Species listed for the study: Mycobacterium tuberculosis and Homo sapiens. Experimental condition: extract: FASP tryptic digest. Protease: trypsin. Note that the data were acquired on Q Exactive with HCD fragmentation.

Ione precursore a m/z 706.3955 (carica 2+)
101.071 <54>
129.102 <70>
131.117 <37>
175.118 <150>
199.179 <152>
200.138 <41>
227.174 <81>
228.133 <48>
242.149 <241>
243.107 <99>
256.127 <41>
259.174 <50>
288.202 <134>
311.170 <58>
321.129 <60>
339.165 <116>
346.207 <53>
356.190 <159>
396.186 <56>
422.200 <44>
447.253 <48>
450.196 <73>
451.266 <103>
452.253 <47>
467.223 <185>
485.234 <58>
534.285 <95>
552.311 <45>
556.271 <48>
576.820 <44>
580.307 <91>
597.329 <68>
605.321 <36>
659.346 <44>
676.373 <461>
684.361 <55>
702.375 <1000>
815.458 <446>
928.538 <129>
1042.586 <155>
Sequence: GALQNIIPASTGAAK - very high
Elemental formula: C61H106N18O20
Monoisotopic mass: 1410.7831 Da
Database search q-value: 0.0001
Precursor neutral mass: 1410.776 Da
Order not fixed by the main ion series: G1-L3, G12-K15
Matched peaks:
* 346.207 = y4+
* 447.253 = y5+ +T
* 534.285 = y6+ +S
* 605.321 = y7+ +A
* 702.375 = y8+ +P
* 815.458 = y9+ +I
* 928.538 = y10+ +I
* 1042.586 = y11+ +N
* 242.149 = b3+ +GAL
* 597.329 = b6+ +QNI
* 129.102 = y1-H2O+
* 200.138 = y2-H2O+
* 684.361 = y8-H2O+
* 576.820 = y12-H2O++
* 467.223 = b5-NH3+
* 580.307 = b6-NH3+
* 101.071 = a2+
* 199.179 = int(II-CO)
* 227.174 = int(II)
* 228.133 = int(NI)
* 243.107 = int(QN)
* 256.127 = int(PAS)
* 356.190 = int(LQN)
* 485.234 = int(PASTGA)